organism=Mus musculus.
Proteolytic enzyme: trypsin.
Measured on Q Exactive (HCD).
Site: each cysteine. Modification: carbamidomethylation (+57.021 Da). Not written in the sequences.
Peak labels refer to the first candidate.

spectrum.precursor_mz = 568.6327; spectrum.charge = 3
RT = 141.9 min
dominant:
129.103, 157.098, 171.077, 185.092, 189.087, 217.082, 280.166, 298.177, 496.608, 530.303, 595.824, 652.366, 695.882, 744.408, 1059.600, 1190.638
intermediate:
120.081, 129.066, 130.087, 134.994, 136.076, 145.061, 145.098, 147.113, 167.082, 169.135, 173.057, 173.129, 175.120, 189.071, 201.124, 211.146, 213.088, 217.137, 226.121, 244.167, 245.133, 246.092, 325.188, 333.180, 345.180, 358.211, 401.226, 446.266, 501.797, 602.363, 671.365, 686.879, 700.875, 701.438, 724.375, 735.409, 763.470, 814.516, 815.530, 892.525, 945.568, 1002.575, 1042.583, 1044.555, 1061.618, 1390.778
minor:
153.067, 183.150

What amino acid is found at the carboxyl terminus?
Residue: lysine (K).

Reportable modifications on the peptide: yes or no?
None to report.

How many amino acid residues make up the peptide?
It has 16 residues.

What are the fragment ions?
147.113 y1, 333.180 y3, 446.266 y4, 602.363 y5, 701.438 y6, 814.516 y7, 1002.575 y9, 501.797 y9²⁺, 1059.600 y10, 530.303 y10²⁺, 1190.638 y11, 595.824 y11²⁺, 652.366 y12²⁺, 695.882 y13²⁺, 744.408 y14²⁺, 496.608 y14³⁺, 217.082 b2, 129.103 y1-H2O, 130.087 y1-NH3, 1042.583 y10-NH3, 686.879 y13-H2O²⁺, 735.409 y14-H2O²⁺, 189.087 a2, 157.098 internal PS-CO, 167.082 internal PS-H2O, 173.129 internal SI-CO, 185.092 internal PS, 189.071 internal MG, 201.124 internal SI, 213.088 internal DP, 217.137 internal IM-CO, 245.133 internal IM, 246.092 internal MGG, 280.166 internal PSI-H2O, 298.177 internal PSI, 401.226 internal GMIV

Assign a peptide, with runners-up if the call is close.
TDPSIMGGMIVRIGEK
Probability: 99%
Competing matches: none